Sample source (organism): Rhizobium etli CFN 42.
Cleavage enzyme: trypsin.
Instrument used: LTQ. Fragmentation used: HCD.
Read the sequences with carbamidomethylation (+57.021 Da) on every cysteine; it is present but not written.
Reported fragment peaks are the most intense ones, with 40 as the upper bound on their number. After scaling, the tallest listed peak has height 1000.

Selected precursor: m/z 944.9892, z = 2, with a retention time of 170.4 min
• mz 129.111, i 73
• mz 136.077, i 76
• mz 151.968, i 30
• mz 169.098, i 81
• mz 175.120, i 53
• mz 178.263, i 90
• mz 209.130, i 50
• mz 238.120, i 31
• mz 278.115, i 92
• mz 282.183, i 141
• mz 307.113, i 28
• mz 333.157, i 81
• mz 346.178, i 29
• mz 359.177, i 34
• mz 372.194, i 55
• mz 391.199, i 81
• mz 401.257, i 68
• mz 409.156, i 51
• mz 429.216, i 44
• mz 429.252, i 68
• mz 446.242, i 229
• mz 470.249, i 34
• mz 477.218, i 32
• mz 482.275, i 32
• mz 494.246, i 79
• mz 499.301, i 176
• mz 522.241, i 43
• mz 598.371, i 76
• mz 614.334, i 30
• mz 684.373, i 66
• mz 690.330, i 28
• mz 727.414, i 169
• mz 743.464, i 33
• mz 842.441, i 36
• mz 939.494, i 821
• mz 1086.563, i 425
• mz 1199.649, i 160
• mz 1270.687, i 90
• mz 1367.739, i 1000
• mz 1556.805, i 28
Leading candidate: LGYGMPALFPDEVPGGLR
Confidence: 99%
Other contenders: nothing close
Chemical formula: C87H133N21O24S
Monoisotopic mass: 1887.9553 Da
Precursor mass error: +4.5 ppm
Bonds covered: 11 of 17
Protein: Glycosyltransferase protein (pssI, Q2K5A3)
Position in protein: 239-256
Labelled peaks: 175.120 y1, 499.301 y5, 598.371 y6, 727.414 y7, 842.441 y8, 939.494 y9, 470.249 y9++, 1086.563 y10, 1199.649 y11, 1270.687 y12, 1367.739 y13, 684.373 y13++, 391.199 b4, 522.241 b5, 690.330 b7, 482.275 y5-NH3, 494.246 a5, 169.098 internal PA, 278.115 internal GYG, 282.183 internal PAL, 409.156 internal GYGM, 429.252 internal PALF, 136.077 imm. Y